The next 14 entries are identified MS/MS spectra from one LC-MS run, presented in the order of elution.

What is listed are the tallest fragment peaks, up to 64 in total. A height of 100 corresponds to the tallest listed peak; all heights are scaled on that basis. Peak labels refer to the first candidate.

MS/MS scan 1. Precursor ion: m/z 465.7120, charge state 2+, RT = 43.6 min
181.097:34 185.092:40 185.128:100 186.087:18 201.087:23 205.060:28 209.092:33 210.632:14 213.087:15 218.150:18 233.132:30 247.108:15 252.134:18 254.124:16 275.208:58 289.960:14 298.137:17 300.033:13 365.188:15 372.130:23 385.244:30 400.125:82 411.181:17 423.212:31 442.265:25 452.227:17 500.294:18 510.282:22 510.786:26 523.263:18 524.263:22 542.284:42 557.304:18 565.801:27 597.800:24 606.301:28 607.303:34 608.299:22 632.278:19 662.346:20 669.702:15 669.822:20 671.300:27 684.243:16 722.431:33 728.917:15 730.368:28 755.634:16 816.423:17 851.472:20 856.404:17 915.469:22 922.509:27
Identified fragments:
233.132	a2
452.227	y3
523.263	y4
606.301	y5-CH4SO
Matches: {"M[Oxidation]LM[Oxidation]ANYR": "90%"}
PTMs: oxidation on M1 and oxidation on M3

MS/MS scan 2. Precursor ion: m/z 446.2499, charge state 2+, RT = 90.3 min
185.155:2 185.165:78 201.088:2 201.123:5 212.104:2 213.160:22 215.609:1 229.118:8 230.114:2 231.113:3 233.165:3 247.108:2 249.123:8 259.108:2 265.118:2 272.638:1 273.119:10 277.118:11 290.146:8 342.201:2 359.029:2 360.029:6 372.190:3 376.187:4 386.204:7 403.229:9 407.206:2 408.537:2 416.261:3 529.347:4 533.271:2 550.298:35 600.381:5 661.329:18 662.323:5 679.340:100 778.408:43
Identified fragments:
185.165	a2
201.123	int VE-CO
213.160	b2
229.118	int VE
249.123	int EF-CO
259.108	int EF-H2O
273.119	y2-NH3
277.118	int EF
290.146	y2
342.201	b3
376.187	int VEF
386.204	y3-NH3
403.229	y3
533.271	y4-NH3
550.298	y4
661.329	y5-H2O
679.340	y5
778.408	y6
Matches: {"IVEFIDR": "99%"}
PTMs: none

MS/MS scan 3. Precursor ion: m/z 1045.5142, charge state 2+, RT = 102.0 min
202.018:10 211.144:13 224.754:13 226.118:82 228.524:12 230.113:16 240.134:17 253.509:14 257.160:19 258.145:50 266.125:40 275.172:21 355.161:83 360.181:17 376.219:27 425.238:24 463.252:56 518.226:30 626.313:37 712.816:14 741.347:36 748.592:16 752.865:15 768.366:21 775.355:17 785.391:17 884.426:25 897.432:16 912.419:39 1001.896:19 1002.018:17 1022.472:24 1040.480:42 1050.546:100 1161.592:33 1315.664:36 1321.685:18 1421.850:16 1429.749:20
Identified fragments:
211.144	int PL
226.118	int PQ
230.113	int TQ
257.160	y2-H2O
258.145	y2-NH3
266.125	int HQ
275.172	y2
355.161	int PQE
376.219	y3
425.238	int PLVD
463.252	y4
518.226	int PQEY
626.313	y5
741.347	y6
768.366	int PQEYLH
775.355	b7
884.426	a8
912.419	b8
1022.472	b9-H2O
1040.480	b9
1050.546	y9
1315.664	y11
Matches: {"GSPQEYLHQPLVDYSTQK": "90%"}
PTMs: none

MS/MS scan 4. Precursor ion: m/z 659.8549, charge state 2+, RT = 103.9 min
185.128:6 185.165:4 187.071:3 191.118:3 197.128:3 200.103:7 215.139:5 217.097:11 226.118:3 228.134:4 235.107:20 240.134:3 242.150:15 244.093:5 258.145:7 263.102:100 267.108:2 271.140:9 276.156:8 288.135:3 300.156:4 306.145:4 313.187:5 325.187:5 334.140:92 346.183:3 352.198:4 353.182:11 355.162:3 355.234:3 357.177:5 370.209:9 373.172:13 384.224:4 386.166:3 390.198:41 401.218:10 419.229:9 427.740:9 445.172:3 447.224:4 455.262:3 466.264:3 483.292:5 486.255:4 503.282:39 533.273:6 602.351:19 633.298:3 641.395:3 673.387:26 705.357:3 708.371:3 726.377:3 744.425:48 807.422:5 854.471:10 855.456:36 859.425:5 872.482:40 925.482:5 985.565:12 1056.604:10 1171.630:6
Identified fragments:
185.128	int AI
187.071	int DA
200.103	int QA
228.134	int IN
235.107	a2
242.150	int IQ
244.093	int NE
258.145	y2-H2O
263.102	b2
271.140	int QAA
276.156	y2
300.156	int DAI
306.145	a3
313.187	int AIQ
334.140	b3
355.234	int AAVI
357.177	int INE
370.209	int QAAV
373.172	y3-NH3
384.224	int AIQA
390.198	y3
419.229	a4
427.740	y8-H2O++
447.224	b4
486.255	y4-NH3
503.282	y4
602.351	y5
673.387	y6
744.425	y7
854.471	y8-H2O
855.456	y8-NH3
872.482	y8
985.565	y9
1056.604	y10
1171.630	y11
Matches: {"FDAIQAAVINEK": "99%"}
PTMs: none

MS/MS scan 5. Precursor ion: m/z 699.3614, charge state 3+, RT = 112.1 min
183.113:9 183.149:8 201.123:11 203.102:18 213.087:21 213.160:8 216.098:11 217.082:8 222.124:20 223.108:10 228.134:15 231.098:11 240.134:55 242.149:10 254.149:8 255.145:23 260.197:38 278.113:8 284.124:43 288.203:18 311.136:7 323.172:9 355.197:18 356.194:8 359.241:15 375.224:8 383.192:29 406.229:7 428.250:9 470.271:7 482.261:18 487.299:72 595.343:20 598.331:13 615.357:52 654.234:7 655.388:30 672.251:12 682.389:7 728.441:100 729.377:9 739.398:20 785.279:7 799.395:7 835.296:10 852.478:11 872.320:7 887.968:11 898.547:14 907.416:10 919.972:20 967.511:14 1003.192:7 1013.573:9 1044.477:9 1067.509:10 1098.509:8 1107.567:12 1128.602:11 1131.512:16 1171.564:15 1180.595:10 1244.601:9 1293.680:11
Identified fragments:
240.134	b2-H2O
260.197	y2
284.124	int PDA
355.197	b3
375.224	y3
383.192	int PDAV
482.261	int PDAVV
595.343	int PDAVVL
729.377	y7-CH4SO
739.398	b7
852.478	b8
887.968	y17-CH4SO++
907.416	y8
919.972	y17++
1044.477	y9
1067.509	y10-CH4SO
1131.512	y10
1180.595	y11-CH4SO
1244.601	y11
1293.680	y12-CH4SO
Matches: {"EKPDAVVLISHNGM[Oxidation]DVDIK": "99%"}
PTMs: oxidation on M14

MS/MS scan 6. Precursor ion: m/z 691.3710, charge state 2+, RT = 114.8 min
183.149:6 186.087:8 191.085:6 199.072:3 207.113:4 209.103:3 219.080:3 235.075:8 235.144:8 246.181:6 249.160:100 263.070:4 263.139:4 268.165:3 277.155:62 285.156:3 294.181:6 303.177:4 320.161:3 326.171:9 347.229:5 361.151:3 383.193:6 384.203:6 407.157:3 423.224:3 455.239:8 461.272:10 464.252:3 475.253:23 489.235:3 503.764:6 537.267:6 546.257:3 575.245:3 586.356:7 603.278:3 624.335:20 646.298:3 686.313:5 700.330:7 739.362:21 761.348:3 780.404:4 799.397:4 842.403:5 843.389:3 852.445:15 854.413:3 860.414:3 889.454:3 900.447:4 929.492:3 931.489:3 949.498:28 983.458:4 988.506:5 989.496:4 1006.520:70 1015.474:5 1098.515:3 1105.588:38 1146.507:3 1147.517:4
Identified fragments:
235.144	int YV-CO
246.181	y2
249.160	a2
263.139	int YV
268.165	int GPL
277.155	b2
320.161	int YVG
326.171	int PLD
347.229	y3
383.193	int GPLD
461.272	y4
475.253	y8++
489.235	int PLDY
503.764	y9++
603.278	int PLDYN
624.335	y5
739.362	y6
852.445	y7
931.489	y8-H2O
949.498	y8
988.506	y9-H2O
989.496	y9-NH3
1006.520	y9
1105.588	y10
Matches: {"LYVGPLDYNTVK": "99%"}
PTMs: none
Likely co-fragmented peptide: SM[Oxidation]MDTVYNEFK (2+, m/z 690.79): b2 235.075, y2 294.181, y3 423.224, y4 537.267, y5 700.330, y6 799.397, y7 900.447, y8 1015.474, y9 1146.507

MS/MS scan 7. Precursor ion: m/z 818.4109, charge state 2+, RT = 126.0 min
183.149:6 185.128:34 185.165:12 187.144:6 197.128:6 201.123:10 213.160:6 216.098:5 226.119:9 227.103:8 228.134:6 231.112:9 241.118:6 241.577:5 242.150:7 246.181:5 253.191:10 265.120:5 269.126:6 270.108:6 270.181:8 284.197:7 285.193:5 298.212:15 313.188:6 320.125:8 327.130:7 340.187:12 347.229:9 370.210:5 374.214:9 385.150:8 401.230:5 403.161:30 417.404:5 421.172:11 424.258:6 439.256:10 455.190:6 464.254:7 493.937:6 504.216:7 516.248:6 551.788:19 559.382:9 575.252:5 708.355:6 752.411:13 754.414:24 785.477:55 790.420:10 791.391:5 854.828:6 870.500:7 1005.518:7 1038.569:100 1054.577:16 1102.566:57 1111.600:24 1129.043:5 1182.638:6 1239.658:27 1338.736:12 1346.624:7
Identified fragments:
320.125	b3
374.214	y4
403.161	b4-H2O
421.172	b4
516.248	b5-H2O
551.788	y11++
1005.518	y10
1038.569	y11-CH4SO
1102.566	y11
Matches: {"DGFTLPGNVM[Oxidation]TIGAAR": "90%"}
PTMs: oxidation on M10
Likely co-fragmented peptide: IAIVGAGPGDPELVTVK (2+, m/z 818.47): b2 185.128, y2 246.181, b3 298.212, y3 347.229, y5 559.382, y7 785.477, y10 1054.577, y11 1111.600, y12 1182.638, y13 1239.658, y14 1338.736

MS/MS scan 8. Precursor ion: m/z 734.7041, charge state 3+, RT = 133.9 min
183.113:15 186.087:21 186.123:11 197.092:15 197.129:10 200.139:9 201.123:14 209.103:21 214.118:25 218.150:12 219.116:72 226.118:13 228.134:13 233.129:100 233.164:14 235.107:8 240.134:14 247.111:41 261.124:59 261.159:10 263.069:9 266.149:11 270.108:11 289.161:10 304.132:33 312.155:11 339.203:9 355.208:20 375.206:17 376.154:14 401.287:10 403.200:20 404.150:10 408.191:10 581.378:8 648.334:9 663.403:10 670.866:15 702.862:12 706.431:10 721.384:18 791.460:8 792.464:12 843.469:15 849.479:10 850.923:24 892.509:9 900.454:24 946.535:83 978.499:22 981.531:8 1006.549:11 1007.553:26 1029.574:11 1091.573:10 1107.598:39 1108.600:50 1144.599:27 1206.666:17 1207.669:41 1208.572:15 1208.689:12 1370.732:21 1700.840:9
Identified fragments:
183.113	b2-CH4SO
200.139	y2-H2O
201.123	y2-NH3
218.150	y2
219.116	a2
240.134	b3-CH4SO
247.111	b2
304.132	b3
339.203	b4-CH4SO
355.208	y3
375.206	a4
403.200	b4
581.378	y5
721.384	y12++
843.469	y7
850.923	y15++
900.454	y16++
978.499	y18++
1091.573	y9-H2O
1700.840	y15
Matches: {"M[Oxidation]VGVVGSDFGKEHFDLLHAK": "90%"}
PTMs: oxidation on M1
Likely co-fragmented peptide: M[Oxidation]IDM[Oxidation]PGYIDLLR (2+, m/z 734.86): b3 376.154, y3 401.287, y6 792.464, y7 849.479, y8 946.535

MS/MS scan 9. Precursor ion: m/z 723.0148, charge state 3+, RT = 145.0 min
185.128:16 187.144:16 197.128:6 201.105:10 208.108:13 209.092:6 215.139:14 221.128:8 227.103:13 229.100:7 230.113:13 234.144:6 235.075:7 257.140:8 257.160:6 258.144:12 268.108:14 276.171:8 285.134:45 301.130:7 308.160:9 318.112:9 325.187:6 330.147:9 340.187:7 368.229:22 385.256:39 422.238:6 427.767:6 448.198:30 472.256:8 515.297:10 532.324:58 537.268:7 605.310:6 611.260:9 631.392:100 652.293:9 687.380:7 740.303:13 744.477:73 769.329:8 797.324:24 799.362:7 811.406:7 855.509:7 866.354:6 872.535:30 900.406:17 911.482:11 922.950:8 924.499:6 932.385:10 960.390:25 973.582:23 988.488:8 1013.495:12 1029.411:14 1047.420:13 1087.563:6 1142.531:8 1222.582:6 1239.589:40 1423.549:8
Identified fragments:
230.113	int TQ
235.075	int SM[Oxidation]
257.140	a2
285.134	b2
301.130	int HY
368.229	y3-NH3
385.256	y3
448.198	b3
515.297	y4-NH3
532.324	y4
611.260	b4
631.392	y5
740.303	b5
744.477	y6
769.329	a6
797.324	b6
855.509	y7-NH3
872.535	y7
960.390	b7
973.582	y8
1029.411	b8-H2O
1047.420	b8
1423.549	b11
Matches: {"FHYYEGYSM[Oxidation]TQIVFPIR": "99%"}
PTMs: oxidation on M9
Likely co-fragmented peptide: QPVPMTFKPEITFDDFQK (3+, m/z 723.36): b3 325.187, b4 422.238, y4 537.268, y5 652.293, y6 799.362, y7 900.406, y8 1013.495, y9 1142.531, y10 1239.589

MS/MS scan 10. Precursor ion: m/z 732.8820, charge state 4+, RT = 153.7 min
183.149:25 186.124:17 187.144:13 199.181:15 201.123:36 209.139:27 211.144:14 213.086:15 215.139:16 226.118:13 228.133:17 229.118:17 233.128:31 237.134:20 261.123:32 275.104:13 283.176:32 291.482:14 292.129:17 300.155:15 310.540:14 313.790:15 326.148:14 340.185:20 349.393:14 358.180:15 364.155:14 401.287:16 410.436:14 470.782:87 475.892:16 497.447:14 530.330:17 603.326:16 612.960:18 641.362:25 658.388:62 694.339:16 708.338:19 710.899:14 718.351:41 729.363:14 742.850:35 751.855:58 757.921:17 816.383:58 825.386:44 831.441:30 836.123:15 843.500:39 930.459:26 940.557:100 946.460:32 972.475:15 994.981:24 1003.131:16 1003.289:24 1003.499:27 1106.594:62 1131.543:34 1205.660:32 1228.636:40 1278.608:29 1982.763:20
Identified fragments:
183.149	int PI-CO
186.124	int GK
201.123	int ID-CO
211.144	int PI
229.118	int ID
283.176	int PGK
326.148	b3-NH3
340.185	int PIE
401.287	y3
470.782	y8++
530.330	y4
603.326	b5
641.362	y5-NH3
658.388	y5
708.338	b12++
718.351	b6
742.850	b13-H2O++
751.855	b13++
816.383	b14-H2O++
825.386	b14++
831.441	b7
843.500	y7
930.459	b16++
940.557	y8
946.460	b8
994.981	b17++
1131.543	b10
1278.608	b11
Matches: {"GREFIDIDGQFHSFPIEPGKQELIR": "99%"}
PTMs: none

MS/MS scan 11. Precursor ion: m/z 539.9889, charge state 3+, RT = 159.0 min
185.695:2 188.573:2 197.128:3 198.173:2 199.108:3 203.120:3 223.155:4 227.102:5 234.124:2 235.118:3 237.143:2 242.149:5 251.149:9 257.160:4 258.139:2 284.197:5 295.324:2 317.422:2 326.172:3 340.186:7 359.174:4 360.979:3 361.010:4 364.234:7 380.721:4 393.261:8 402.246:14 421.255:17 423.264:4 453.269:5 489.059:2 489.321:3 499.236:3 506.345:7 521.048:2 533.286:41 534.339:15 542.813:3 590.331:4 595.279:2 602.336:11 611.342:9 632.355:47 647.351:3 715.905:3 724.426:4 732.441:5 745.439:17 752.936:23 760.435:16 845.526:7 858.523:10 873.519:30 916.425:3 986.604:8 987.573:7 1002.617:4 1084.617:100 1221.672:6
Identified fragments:
199.108	int PE-CO
223.155	int LH-CO
227.102	int PE
235.118	int HP
251.149	int LH
257.160	y2-NH3
284.197	b3
340.186	int PEI
359.174	int VMQ
364.234	int ILH
380.721	b7++
402.246	y3
421.255	y7-NH3++
453.269	int PEII
506.345	a5
533.286	y4
534.339	b5
542.813	y9++
602.336	y10-H2O++
611.342	y10++
632.355	y5
724.426	y12++
732.441	a7
745.439	y6
752.936	y13++
760.435	b7
845.526	a8
858.523	y7
873.519	b8
986.604	b9
987.573	y8
1084.617	y9
1221.672	y10
Matches: {"LGILHPEIIVMQVR": "99%"}
PTMs: none

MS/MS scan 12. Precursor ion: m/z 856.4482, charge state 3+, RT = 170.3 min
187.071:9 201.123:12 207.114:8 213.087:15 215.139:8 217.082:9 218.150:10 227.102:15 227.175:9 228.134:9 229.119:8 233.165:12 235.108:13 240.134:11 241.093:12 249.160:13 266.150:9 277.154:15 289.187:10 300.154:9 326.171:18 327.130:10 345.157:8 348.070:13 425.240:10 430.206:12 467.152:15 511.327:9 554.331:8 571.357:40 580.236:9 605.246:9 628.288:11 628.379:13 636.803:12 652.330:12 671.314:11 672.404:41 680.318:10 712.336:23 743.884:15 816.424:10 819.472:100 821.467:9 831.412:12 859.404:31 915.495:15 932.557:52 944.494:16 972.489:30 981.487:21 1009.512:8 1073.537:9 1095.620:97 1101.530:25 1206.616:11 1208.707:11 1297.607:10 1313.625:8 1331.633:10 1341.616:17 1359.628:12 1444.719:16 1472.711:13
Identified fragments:
201.123	int SI
249.160	int IY-CO
277.154	int IY
430.206	b7++
554.331	y5-NH3
571.357	y5
628.288	b11-NH3++
636.803	b11++
671.314	b12-H2O++
672.404	y6
680.318	b12++
712.336	b6
819.472	y7
831.412	a7
859.404	b7
932.557	y8
944.494	a8
972.489	b8
1073.537	a9
1095.620	y9
1101.530	b9
1208.707	y10
1331.633	a12
1341.616	b12-H2O
1359.628	b12
1444.719	a13
1472.711	b13
Matches: {"QDRPSQFIENGSIYLFTPSVLR": "99%"}
PTMs: none

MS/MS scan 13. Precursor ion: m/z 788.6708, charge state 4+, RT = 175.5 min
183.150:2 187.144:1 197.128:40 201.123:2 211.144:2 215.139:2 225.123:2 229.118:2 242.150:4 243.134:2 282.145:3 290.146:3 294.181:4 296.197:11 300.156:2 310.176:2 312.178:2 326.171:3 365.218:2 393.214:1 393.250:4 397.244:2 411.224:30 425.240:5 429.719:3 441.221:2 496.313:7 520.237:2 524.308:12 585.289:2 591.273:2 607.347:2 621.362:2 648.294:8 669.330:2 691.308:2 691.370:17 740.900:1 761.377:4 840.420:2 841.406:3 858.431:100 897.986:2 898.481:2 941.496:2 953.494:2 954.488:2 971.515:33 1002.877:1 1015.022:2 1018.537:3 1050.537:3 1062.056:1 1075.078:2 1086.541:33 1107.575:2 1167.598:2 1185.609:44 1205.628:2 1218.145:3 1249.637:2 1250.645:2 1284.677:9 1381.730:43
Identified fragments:
225.123	b2-NH3
242.150	b2
312.178	y2
411.224	y7-H2O++
441.221	y3
669.330	y5
897.986	y16++
898.481	y16++ 13C
941.496	y17++
953.494	y8
1015.022	y18++
1018.537	y19-CH4SO++
1050.537	y19++
1249.637	y23++
Matches: {"LQPTTIGDIIAM[Oxidation]SALYRPGALNAVIDEHR": "90%"}
PTMs: oxidation on M12

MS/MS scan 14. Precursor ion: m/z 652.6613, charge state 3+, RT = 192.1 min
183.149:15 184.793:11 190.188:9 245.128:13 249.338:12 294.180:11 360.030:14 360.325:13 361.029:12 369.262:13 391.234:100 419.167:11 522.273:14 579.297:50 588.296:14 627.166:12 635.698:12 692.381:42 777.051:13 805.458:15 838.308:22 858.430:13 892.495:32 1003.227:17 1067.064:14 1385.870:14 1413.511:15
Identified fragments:
245.128	int PF
294.180	y2
391.234	y3
522.273	y4
579.297	y5
692.381	y6
805.458	y7
838.308	b7
892.495	y8
Matches: {"TDEEAYELLSLLGMPFK": "99%"}
PTMs: none

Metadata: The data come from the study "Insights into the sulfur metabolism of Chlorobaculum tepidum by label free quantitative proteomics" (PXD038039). Sample origin: Chlorobaculum tepidum TLS. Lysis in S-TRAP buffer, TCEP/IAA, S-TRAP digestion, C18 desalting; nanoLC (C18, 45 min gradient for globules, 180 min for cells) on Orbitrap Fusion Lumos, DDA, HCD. Experimental condition: material: whole cell lysate; time: 20 hours post incubation. Peptides were generated by digestion with trypsin. Fragmentation was done with HCD.